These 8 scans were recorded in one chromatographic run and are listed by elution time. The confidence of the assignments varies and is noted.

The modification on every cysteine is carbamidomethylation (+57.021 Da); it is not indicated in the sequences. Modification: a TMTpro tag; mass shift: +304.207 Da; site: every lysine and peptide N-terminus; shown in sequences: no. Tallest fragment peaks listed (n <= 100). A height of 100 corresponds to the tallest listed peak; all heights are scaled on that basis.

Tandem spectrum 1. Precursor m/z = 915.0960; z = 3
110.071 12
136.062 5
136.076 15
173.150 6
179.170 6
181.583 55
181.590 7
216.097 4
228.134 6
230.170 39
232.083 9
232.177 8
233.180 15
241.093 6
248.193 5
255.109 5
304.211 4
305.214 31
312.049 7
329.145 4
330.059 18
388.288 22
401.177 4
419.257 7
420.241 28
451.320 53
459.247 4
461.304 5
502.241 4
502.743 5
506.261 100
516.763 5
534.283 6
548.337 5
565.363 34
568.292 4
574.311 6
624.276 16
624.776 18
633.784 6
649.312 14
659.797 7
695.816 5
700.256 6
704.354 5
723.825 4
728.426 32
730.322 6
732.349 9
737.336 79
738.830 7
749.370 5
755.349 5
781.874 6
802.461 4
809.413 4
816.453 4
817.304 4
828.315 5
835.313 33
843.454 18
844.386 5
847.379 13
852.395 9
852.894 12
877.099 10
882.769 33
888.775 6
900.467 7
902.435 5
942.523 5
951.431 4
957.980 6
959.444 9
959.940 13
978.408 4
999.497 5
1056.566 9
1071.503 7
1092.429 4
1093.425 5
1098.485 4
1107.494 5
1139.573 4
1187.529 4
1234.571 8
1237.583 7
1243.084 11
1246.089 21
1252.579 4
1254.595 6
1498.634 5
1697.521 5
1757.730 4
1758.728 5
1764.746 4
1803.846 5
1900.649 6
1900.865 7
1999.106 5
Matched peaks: {"y1": 451.320, "y2": 565.363, "y3": 728.426, "y4": 843.454, "y5": 942.523, "y6": 1056.566, "y16(3+)": 737.336, "b1": 420.241, "b2": 534.283, "b3": 649.312, "y2-NH3": 548.337, "b4-H3PO4": 732.349, "b5-H3PO4": 847.379, "b6-H3PO4(2+)": 502.241, "b8-H3PO4(2+)": 624.276, "b9-H3PO4(2+)": 659.797, "b11-H3PO4(2+)": 738.830, "b13-H3PO4(2+)": 852.395, "b15-H3PO4(2+)": 959.444, "internal NVD": 329.145, "internal DRE": 401.177, "immonium Y": 136.076, "whole tag": 305.214, "b6-H3PO4(2+) isotope": 502.743, "b8-H3PO4(2+) isotope": 624.776, "b13-H3PO4(2+) isotope": 852.894, "b15-H3PO4(2+) isotope": 959.940}
ID: DNDT[+79.9663]DREDAASLNVDYNK (0.99)
Source protein: Metacaspase-3 (MCA3, Q8ILT4)
Taxon: Plasmodium falciparum

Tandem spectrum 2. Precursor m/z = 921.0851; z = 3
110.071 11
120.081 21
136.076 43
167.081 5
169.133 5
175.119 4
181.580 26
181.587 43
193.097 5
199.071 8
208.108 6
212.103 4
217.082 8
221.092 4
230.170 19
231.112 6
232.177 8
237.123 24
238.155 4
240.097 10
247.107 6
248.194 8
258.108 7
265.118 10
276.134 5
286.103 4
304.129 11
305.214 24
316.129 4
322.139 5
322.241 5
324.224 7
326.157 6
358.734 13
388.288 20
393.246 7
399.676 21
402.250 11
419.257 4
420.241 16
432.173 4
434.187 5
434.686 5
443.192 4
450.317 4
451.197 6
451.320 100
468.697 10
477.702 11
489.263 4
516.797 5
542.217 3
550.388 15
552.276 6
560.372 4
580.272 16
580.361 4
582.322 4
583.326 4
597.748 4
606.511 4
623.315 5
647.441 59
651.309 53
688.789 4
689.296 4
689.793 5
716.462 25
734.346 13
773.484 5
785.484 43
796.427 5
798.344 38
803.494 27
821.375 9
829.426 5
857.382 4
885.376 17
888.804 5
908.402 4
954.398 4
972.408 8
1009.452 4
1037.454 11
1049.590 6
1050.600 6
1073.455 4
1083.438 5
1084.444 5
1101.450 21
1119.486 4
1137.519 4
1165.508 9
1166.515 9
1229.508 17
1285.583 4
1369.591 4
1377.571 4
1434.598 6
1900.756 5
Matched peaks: {"y1": 451.320, "y2": 550.388, "y3": 647.441, "y3(2+)": 324.224, "b1": 420.241, "b2": 580.272, "b3": 651.309, "b4": 798.344, "b5": 885.376, "b6": 972.408, "b7": 1101.450, "b8": 1229.508, "y4-H3PO4": 716.462, "y4-H2O": 796.427, "y4-H3PO4(2+)": 358.734, "y5-H3PO4": 803.494, "y5-H3PO4(2+)": 402.250, "b4-CH4SO": 734.346, "b5-CH4SO": 821.375, "b6-H2O": 954.398, "b7-CH4SO": 1037.454, "b7-H2O": 1083.438, "b8-CH4SO": 1165.508, "a2": 552.276, "a3": 623.315, "a5": 857.382, "a7": 1073.455, "internal GY-CO": 193.097, "internal SE-H2O": 199.071, "internal SE": 217.082, "internal GY": 221.092, "internal YT-CO": 237.123, "internal EQ-H2O": 240.097, "internal YT-H2O": 247.107, "internal EQ": 258.108, "internal YT": 265.118, "internal QF": 276.134, "internal GYT-H2O": 304.129, "internal GYT": 322.139, "internal SSEQ": 432.173, "immonium F": 120.081, "immonium Y": 136.076, "whole tag": 305.214, "b7-H2O isotope": 1084.444, "b8-CH4SO isotope": 1166.515}
ID: DCAM[+15.9949]SSEQFGYTYSS[+79.9663]PVK (0.99)
Source protein: Uncharacterized protein (PF3D7_1227600, Q8I5E2)
Taxon: Plasmodium falciparum

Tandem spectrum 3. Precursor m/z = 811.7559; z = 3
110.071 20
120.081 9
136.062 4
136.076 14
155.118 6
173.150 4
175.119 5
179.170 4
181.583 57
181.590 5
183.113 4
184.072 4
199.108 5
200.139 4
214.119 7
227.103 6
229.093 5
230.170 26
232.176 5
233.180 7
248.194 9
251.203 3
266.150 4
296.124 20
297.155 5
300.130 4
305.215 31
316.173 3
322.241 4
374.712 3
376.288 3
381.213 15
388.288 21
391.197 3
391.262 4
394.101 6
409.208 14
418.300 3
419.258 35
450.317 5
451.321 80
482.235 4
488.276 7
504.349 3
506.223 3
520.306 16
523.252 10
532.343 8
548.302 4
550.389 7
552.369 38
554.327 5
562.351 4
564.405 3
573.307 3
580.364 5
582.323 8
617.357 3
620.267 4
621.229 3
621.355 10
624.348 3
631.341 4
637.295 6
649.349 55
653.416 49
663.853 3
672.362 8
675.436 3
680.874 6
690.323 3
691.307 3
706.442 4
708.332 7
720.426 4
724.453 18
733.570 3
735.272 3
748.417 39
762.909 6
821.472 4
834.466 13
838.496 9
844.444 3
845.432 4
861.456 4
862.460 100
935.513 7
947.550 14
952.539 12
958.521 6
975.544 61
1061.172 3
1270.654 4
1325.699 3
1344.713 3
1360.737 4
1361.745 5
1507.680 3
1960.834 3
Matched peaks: {"y1": 451.321, "y2": 552.369, "y3": 653.416, "y4": 724.453, "y5": 838.496, "y6": 952.539, "b1": 419.258, "b2": 520.306, "b3": 649.349, "b4": 748.417, "b5": 862.460, "b6": 975.544, "y4-H2O": 706.442, "y5-NH3": 821.472, "y6-NH3": 935.513, "y10-H3PO4": 1360.737, "y10-H3PO4(2+)": 680.874, "b3-H2O": 631.341, "b5-H2O": 844.444, "b5-NH3": 845.432, "b6-NH3": 958.521, "b9-H3PO4": 1270.654, "a1": 391.262, "a3": 621.355, "a4": 720.426, "a5": 834.466, "a6": 947.550, "internal PE-CO": 199.108, "internal VN": 214.119, "internal PE": 227.103, "internal NN": 229.093, "internal NNA": 300.130, "internal PES[+79.9663]": 394.101, "internal PES[+79.9663]LN": 621.229, "internal PES[+79.9663]LNN": 735.272, "whole tag": 305.215, "y10-H3PO4 isotope": 1361.745}
ID: NTEVNLPES[+79.9663]LNNATTK (0.99)
Source protein: Uncharacterized protein (PF3D7_0210900, O96191)
Taxon: Plasmodium falciparum

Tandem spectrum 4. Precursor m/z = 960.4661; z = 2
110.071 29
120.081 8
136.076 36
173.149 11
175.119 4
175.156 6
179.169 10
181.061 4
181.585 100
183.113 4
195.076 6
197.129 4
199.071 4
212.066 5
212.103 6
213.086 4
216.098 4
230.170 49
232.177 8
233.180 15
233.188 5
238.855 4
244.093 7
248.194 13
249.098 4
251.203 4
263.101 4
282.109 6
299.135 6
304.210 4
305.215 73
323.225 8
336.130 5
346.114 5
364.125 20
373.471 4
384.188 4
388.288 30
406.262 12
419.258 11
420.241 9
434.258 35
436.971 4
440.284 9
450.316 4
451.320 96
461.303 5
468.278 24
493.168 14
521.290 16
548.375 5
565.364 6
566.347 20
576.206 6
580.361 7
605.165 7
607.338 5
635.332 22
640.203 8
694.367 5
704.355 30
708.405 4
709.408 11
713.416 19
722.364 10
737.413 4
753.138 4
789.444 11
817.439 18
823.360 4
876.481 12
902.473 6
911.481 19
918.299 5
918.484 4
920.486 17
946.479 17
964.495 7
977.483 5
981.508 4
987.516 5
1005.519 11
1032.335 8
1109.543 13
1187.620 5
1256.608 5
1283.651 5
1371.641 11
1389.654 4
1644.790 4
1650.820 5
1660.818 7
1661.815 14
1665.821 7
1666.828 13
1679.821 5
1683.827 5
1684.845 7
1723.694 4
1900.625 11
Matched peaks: {"y1": 451.320, "y2": 566.347, "y3": 713.416, "y4": 876.481, "y5": 1005.519, "b1": 434.258, "b2": 521.290, "b3": 635.332, "y5-H2O": 987.516, "y7-H3PO4": 1187.620, "b4-H3PO4": 704.355, "b5-H3PO4": 817.439, "b6-H3PO4": 946.479, "b7-H3PO4": 1109.543, "b8-H3PO4": 1256.608, "b9-H3PO4": 1371.641, "a1": 406.262, "a3": 607.338, "p-H3PO4(2+)": 911.481, "immonium F": 120.081, "immonium Y": 136.076, "whole tag": 305.215}
ID: ESNS[+79.9663]IEYFDK (0.99)
Source protein: Vacuolar protein sorting-associated protein 9, putative (PF3D7_0815800, Q8IAZ5)
Taxon: Plasmodium falciparum

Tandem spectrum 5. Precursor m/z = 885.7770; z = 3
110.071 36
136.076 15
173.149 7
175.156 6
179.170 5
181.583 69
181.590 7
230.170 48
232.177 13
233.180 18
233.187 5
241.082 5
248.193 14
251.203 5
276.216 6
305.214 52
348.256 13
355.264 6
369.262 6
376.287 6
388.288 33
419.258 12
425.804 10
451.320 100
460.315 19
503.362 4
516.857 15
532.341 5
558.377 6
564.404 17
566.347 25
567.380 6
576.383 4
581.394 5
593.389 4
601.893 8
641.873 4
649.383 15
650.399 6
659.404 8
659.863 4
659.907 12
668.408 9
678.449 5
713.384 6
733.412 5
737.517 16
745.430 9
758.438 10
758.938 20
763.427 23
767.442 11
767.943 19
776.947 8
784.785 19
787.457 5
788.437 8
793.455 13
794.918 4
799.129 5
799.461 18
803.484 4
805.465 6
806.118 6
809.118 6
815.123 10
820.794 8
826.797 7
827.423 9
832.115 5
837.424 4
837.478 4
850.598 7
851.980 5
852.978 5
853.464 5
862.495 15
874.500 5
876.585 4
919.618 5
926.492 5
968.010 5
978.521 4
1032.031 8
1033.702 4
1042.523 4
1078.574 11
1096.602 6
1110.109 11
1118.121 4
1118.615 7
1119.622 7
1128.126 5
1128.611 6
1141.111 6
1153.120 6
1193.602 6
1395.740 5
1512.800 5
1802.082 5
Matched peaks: {"y1": 451.320, "y2": 566.347, "y3": 713.384, "y4": 827.423, "y5": 926.492, "b1": 737.517, "b1(2+)": 369.262, "b2": 850.598, "b2(2+)": 425.804, "y3-CH4SO": 649.383, "y4-CH4SO": 763.427, "y5-CH4SO": 862.495, "b3-H3PO4": 919.618, "b3-H3PO4(2+)": 460.315, "b4-H3PO4(2+)": 516.857, "b5-H3PO4(2+)": 567.380, "b7-H3PO4(2+)": 668.408, "whole tag": 305.214}
ID: KLS[+79.9663]LTSDT[+79.9663]DVNM[+15.9949]DK (0.80); else KLS[+79.9663]LTS[+79.9663]DTDVNM[+15.9949]DK (0.15)
Source protein: Intron-binding protein aquarius, putative (PF3D7_1352700, Q8IDH3)
Taxon: Plasmodium falciparum

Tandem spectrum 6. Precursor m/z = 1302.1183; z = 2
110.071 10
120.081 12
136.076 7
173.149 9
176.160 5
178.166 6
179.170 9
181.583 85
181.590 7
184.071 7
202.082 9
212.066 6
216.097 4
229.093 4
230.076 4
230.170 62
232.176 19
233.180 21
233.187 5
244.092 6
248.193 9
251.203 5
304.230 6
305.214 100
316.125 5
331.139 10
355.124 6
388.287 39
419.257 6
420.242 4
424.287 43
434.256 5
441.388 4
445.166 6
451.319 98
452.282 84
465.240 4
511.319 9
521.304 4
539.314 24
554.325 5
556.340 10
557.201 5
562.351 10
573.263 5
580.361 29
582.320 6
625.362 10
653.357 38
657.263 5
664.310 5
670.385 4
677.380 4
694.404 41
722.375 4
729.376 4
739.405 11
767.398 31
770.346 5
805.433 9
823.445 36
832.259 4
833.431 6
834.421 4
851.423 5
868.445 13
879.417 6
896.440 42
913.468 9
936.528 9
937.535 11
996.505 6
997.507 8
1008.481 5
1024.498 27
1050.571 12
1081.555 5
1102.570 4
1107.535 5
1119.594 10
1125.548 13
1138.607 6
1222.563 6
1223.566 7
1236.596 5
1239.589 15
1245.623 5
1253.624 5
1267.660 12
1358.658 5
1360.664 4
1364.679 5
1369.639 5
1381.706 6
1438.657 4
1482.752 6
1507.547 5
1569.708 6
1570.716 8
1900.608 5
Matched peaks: {"y1": 451.319, "y2": 580.361, "y3": 694.404, "y4": 823.445, "y5": 936.528, "y6": 1050.571, "b1": 452.282, "b2": 539.314, "b3": 653.357, "b4": 767.398, "b5": 896.440, "b6": 1024.498, "b7": 1125.548, "b8": 1239.589, "y2-H2O": 562.351, "y3-NH3": 677.380, "y4-H2O": 805.433, "y7-H3PO4": 1119.594, "b2-H2O": 521.304, "b5-NH3": 879.417, "b7-H2O": 1107.535, "b8-NH3": 1222.563, "b9-NH3": 1369.639, "b11-H3PO4": 1569.708, "a1": 424.287, "a2": 511.319, "a3": 625.362, "a4": 739.405, "a5": 868.445, "a6": 996.505, "internal SN-H2O": 184.071, "internal SN": 202.082, "internal TN": 216.097, "internal NN": 229.093, "internal NE": 244.092, "internal SNN": 316.125, "internal SNNE": 445.166, "immonium F": 120.081, "whole tag": 305.214, "y5 isotope": 937.535, "a6 isotope": 997.507, "b8-NH3 isotope": 1223.566, "b11-H3PO4 isotope": 1570.716}
ID: FSNNEQTNFS[+79.9663]NIENEK (0.99)
Source protein: Chorein N-terminal domain-containing protein (PF3D7_0522400, C0H4F8)
Taxon: Plasmodium falciparum

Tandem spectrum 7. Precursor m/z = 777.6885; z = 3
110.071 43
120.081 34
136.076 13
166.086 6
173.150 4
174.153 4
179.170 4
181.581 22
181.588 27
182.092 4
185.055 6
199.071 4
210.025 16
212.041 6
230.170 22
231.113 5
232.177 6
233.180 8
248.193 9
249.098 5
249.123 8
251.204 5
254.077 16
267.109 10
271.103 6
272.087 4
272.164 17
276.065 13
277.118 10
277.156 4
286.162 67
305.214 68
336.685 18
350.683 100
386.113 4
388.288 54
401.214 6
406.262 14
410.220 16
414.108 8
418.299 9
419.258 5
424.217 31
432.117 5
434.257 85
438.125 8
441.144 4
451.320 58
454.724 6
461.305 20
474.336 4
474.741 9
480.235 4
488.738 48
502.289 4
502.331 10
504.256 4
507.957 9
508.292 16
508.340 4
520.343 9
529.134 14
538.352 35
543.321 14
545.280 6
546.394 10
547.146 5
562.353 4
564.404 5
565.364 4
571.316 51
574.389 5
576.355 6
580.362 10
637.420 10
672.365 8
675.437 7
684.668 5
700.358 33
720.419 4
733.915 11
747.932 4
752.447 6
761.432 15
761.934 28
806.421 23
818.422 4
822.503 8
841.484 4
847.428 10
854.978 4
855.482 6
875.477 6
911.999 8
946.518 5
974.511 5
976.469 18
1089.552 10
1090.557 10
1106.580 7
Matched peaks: {"y1": 166.086, "y3": 441.144, "b1": 434.257, "b2": 571.316, "b2(2+)": 286.162, "b3": 700.358, "b3(2+)": 350.683, "b4": 847.428, "b4(2+)": 424.217, "b5": 976.469, "b5(2+)": 488.738, "b6": 1089.552, "b6(2+)": 545.280, "b7(2+)": 761.432, "b2-H2O(2+)": 277.156, "a1": 406.262, "a2": 543.321, "a3": 672.365, "internal HE-H2O": 249.098, "internal EF-CO": 249.123, "internal HE": 267.109, "internal DC": 276.065, "internal EF": 277.118, "internal KS-H2O": 502.331, "internal KS": 520.343, "internal LK": 546.394, "internal ELK": 675.437, "internal FELK": 822.503, "immonium H": 110.071, "immonium F": 120.081, "whole tag": 305.214, "b6 isotope": 1090.557}
ID: EHEFELKSS[+79.9663]DCDF (0.55); else EHEFELKS[+79.9663]SDCDF (0.40)
Source protein: Protein yippee-like (PF3D7_0925600, Q8I2Q2)
Taxon: Plasmodium falciparum

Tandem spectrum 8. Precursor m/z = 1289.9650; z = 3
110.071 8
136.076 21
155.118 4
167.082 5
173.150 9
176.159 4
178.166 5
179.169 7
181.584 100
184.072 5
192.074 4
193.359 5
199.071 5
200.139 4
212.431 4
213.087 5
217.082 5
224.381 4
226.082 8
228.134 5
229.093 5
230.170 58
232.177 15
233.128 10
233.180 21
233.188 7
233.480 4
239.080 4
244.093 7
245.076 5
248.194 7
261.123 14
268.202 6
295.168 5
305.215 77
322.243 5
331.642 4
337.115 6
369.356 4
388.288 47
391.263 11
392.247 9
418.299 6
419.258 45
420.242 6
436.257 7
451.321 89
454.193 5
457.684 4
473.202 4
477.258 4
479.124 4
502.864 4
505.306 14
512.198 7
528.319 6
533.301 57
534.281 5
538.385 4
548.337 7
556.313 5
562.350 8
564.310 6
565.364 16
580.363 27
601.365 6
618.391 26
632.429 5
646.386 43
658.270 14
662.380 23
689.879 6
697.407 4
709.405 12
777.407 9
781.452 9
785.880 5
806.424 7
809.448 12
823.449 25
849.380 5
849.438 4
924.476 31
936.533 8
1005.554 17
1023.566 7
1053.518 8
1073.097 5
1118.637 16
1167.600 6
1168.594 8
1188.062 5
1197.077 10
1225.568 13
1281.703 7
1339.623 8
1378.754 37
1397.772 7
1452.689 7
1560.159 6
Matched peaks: {"y1": 451.321, "y2": 580.363, "y3": 709.405, "y4": 823.449, "y5": 936.533, "b1": 419.258, "b2": 533.301, "b3": 646.386, "b4": 809.448, "b5": 924.476, "b6": 1053.518, "b8": 1225.568, "b10": 1452.689, "y2-H2O": 562.350, "y4-NH3": 806.424, "y6-H3PO4": 1005.554, "y7-H3PO4": 1118.637, "y8-H3PO4": 1281.703, "y9-H3PO4": 1378.754, "y9-H3PO4(2+)": 689.879, "b15-NH3(2+)": 1188.062, "a1": 391.263, "a2": 505.306, "a3": 618.391, "a4": 781.452, "internal NI-CO": 200.139, "internal DP": 213.087, "internal DE-CO": 217.082, "internal NE-H2O": 226.082, "internal NI": 228.134, "internal PY-CO": 233.128, "internal NE": 244.093, "internal DE": 245.076, "internal PY": 261.123, "internal KD": 548.337, "internal DNK": 662.380, "internal DNKD": 777.407, "immonium Y": 136.076, "whole tag": 305.215}
ID: NNIYDEGDNLYDNKDPYIS[+79.9663]INEEK (0.99)
Source protein: Rhoptry protein (PF3D7_1466900, Q8IKG8)
Taxon: Plasmodium falciparum

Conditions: The biological material was derived from Plasmodium falciparum 3D7. Saponin-lysed schizonts, urea extraction, LysC/trypsin digestion, TMTpro 18-plex labelling, SMOAC (TiO2 and Fe-NTA) phosphopeptide enrichment, high-pH reversed-phase fractionation; nanoLC on 50 cm EASY-Spray column, Orbitrap DDA with HCD MS2 and SPS MS3. Recorded for this sample: strain: 3D7; material: schizonts; treatment: compound 2 for 2 h then washout for 15 min; extract: phosphopeptides (SMOAC TiO2 and Fe-NTA), high pH reversed-phase fraction; tmt mix: PKG-GFP control, pkg T695A and pkg T695E lines (rapamycin treated), 3 biological x 2 technical replicates; fraction: 4. Digestion of the proteins employed trypsin. These are HCD spectra acquired on Orbitrap Eclipse.